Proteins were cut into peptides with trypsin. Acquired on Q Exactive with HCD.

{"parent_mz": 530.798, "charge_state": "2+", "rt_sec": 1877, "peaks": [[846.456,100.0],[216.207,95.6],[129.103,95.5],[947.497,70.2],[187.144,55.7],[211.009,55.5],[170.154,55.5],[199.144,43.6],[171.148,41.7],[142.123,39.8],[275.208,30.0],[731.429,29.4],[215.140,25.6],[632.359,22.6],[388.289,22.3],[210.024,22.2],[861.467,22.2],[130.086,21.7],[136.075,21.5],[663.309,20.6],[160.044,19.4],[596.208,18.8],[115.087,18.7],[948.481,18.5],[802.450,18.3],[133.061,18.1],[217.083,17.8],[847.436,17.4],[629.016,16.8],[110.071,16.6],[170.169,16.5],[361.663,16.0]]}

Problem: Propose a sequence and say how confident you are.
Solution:
  LTDVDELKK [near certain]

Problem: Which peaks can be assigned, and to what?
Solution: y7 846.46, y1-H2O 129.10, y8 947.50, a2 187.14, y2 275.21, y6 731.43, b2 215.14, y5 632.36, y3 388.29, y1-NH3 130.09

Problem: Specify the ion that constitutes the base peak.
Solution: At m/z 846.456 the ion is y7, which denotes the last 7 residues (DVDELKK), charge 1+.

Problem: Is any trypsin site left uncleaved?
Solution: Missed after K8; count 1.